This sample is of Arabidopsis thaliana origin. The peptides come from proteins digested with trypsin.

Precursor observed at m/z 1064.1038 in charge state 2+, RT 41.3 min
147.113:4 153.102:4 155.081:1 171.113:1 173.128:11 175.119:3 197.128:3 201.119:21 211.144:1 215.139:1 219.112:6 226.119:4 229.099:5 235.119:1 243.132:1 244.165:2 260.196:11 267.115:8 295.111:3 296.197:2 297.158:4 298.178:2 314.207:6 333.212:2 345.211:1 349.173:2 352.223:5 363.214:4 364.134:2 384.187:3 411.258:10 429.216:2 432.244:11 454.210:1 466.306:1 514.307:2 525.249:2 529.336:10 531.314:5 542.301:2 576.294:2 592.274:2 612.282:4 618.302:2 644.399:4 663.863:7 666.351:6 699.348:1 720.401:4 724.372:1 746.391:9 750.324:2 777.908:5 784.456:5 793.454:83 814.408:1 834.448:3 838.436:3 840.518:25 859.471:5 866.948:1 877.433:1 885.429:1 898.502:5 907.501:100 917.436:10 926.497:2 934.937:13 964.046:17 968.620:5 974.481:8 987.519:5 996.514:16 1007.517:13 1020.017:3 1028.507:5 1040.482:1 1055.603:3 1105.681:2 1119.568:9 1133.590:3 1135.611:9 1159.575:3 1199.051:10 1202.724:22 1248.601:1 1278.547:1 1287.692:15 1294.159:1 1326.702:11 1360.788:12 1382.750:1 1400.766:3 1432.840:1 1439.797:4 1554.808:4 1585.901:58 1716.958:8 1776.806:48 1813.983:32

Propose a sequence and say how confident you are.
SLLPMPGAASPHKPVLVGDLK (99%)

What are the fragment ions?
mz,ion
147.113,y1
155.081,PG internal
173.128,a2
197.128,PV internal
211.144,LP internal
226.119,PGA internal
229.099,PM internal
235.119,PH internal
260.196,y2
296.197,b3-H2O
314.207,b3
363.214,PHK internal
384.187,PGAAS internal
411.258,b4
432.244,y4
454.210,PMPGA internal
466.306,PVLVG internal
514.307,a5
525.249,PMPGAA internal
531.314,y5
542.301,b5
644.399,y6
784.456,y16-H2O++
793.454,y16++
838.436,b9
840.518,y8
898.502,y18-H2O++
907.501,y18++
964.046,y19++
968.620,y9
1055.603,precursor-NH3++
1105.681,y10
1159.575,b12
1202.724,y11
1287.692,b13
1360.788,y13
1585.901,y16
1716.958,y17
1813.983,y18

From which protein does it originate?
Cleavage and polyadenylation specificity factor subunit 2 (CPSF100, Q9LKF9), residues 646 to 666 (shared; other genes: 3).